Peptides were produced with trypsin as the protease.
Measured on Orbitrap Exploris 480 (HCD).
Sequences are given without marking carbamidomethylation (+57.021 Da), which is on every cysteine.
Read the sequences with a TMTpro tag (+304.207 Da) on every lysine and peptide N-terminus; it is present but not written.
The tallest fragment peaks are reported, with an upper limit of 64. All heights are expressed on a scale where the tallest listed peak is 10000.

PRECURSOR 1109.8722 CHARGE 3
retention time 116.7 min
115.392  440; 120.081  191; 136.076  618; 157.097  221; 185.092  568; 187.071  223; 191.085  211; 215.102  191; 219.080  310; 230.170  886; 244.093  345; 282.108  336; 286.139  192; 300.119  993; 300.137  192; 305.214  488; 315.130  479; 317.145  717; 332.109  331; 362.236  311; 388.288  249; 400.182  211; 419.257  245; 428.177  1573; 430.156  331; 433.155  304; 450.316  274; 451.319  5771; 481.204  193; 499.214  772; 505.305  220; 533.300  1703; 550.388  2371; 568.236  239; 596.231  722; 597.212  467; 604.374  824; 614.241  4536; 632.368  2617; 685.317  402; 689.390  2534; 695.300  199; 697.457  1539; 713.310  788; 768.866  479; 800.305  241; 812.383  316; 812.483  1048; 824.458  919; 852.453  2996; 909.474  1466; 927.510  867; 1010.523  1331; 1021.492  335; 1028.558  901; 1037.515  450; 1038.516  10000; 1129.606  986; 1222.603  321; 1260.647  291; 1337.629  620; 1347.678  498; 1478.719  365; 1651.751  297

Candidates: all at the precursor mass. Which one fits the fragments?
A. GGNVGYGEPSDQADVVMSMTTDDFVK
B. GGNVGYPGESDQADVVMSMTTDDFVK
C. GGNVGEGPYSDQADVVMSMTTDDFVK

Answer: A
b and y ions with a match: 21 for A, 19 for B and 18 for C.

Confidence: very high, 99%
Annotated peaks:
y1 451.319
y2 550.388
y3 697.457
y4 812.483
y5 927.510
y6 1028.558
y7 1129.606
y8 1260.647
y9 1347.678
y10 1478.719
b1 362.236
b2 419.257
b3 533.300
b4 632.368
b5 689.390
b6 852.453
b7 909.474
b8 1038.516
b10 1222.603
b11 1337.629
b14 1651.751
b8-17 1021.492
a3 505.305
a4 604.374
a6 824.458
a8 1010.523
internal VG 157.097
internal PS 185.092
internal GE 187.071
internal MS-28 191.085
internal DV 215.102
internal MS 219.080
internal DQ 244.093
internal PSD-18 282.108
internal ADV 286.139
internal PSD 300.119
internal DQA 315.130
internal TDD 332.109
internal PSDQ 428.177
internal DQAD 430.156
internal TTDD 433.155
internal PSDQA 499.214
internal PSDQAD 614.241
imm. F 120.081
imm. Y 136.076
cleaved tag 305.214